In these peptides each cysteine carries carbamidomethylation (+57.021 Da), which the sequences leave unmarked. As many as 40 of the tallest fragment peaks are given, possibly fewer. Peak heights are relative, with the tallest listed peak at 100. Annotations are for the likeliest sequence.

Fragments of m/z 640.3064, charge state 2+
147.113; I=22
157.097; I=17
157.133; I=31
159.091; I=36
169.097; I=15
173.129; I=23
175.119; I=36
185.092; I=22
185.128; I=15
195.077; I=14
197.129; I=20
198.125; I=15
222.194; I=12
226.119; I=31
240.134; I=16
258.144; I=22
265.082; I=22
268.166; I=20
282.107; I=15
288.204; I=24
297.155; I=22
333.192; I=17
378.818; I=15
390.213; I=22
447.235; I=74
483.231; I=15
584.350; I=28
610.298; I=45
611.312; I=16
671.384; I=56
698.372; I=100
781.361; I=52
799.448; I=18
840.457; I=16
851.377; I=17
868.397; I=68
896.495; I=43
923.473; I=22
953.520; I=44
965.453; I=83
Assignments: y1 at 147.113, PS-CO internal at 157.097, imm(W) at 159.091, a2 at 173.129, PS internal at 185.092, b3-H2O at 297.155, y2 at 333.192, y3 at 390.213, y4 at 447.235, y9(2+) at 483.231, y5 at 610.298, y7 at 781.361, y8-NH3 at 851.377, y8 at 868.397, y9 at 965.453
Assignment: LSNPSGNYGGWK
Reliability: 99%
Mods: none
Molecular formula: C57H82N16O18
Theoretical neutral mass: 1278.5993 Da
Precursor mass error: -0.8 ppm
Protein: Proteasome subunit alpha type (MMYC01_200475, A0A175WHI3)
Protein positions: 149-160
Protein's organism: Madurella mycetomatis
Neutral mass: 1278.598 Da
Cleavage: one end was not made by the enzyme

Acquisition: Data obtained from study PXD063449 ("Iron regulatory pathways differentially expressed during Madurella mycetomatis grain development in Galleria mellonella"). The material is from Madurella mycetomatis. Conditions of this sample: strain: MM55; material: mycelia; treatment: iron limitation; time: 7 days; medium: iron-deplete yeast nitrogen base with glucose and glutamine, pH 6.5; extract: SDS lysate, FASP tryptic digest. Protease used: trypsin. Instrument: Q Exactive; fragmentation: HCD.